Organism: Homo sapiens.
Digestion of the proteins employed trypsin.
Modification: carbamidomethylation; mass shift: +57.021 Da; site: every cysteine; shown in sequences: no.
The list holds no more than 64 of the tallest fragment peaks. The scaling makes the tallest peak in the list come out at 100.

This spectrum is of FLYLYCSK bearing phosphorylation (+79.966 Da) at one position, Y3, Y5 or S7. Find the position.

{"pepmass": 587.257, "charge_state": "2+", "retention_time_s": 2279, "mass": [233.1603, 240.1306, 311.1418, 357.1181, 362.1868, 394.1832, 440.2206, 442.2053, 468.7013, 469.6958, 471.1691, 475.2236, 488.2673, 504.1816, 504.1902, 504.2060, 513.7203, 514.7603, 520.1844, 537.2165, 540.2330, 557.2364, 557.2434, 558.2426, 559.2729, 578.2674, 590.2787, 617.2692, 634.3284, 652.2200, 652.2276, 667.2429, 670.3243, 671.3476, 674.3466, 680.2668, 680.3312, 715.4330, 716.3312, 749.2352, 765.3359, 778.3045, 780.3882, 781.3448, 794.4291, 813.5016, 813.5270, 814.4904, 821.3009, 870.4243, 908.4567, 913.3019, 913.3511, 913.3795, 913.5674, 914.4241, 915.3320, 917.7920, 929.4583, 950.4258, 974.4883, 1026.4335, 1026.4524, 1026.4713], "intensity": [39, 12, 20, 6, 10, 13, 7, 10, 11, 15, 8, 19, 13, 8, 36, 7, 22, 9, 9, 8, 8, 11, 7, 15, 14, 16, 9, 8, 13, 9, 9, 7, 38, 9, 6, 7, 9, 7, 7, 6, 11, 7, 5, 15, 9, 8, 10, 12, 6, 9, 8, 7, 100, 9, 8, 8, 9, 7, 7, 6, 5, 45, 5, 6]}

So it is Y3: FLY(ph)LYCSK. Fits Y3, not Y5: b3 at 504.1902, y4 at 557.2364 and y5 at 670.3243. ion(s): b3 at 504.1902, y4 at 557.2364 and y5 at 670.3243 | fits: Y3 | does not fit: S7.

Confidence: secure
Ion assignments:
- a2, 233.16
- b3, 504.19
- y7(2+), 513.72
- internal Y(ph)LY, 520.18
- y4, 557.24
- b4, 617.27
- y5, 670.32
- y6, 913.35
- y7, 1026.43